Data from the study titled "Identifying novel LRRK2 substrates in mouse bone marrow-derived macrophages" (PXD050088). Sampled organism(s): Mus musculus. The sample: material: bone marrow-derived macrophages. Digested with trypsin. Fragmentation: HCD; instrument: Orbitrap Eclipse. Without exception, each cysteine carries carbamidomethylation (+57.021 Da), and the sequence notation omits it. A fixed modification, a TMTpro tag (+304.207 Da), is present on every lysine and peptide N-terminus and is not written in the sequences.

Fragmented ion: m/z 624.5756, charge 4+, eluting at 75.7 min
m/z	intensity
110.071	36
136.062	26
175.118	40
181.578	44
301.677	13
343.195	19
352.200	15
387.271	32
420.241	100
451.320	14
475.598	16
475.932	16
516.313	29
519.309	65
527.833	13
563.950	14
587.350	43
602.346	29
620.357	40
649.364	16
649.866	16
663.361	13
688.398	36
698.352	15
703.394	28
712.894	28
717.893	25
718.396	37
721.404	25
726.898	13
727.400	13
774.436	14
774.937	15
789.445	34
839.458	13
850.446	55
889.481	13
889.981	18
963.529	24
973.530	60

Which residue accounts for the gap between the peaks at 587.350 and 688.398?
The gap amounts to 101.048; the matching residue is threonine (T) at residue mass 101.048.

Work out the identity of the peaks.
420.241,b1
519.309,b2
973.530,y9
850.446,b5
587.350,y5
620.357,b3
175.118,y1
718.396,y13-H3PO4++ M+1
688.398,y6
110.071,immonium H
789.445,y7
387.271,y3
602.346,b3-H2O
516.313,y4
712.894,b10-H3PO4++
703.394,b4-H2O
717.893,y13-H3PO4++
721.404,b4
963.529,b6
889.981,y16-H3PO4++ M+1
649.866,y12-H3PO4++ M+1
649.364,y12-H3PO4++
774.937,y14-H3PO4++ M+1
698.352,y12++
774.436,y14-H3PO4++
889.481,y16-H3PO4++

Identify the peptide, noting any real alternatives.
DVTTELHVRS[+79.9663]PSTTAELVR (99%)

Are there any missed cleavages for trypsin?
Missed after R9; count 1.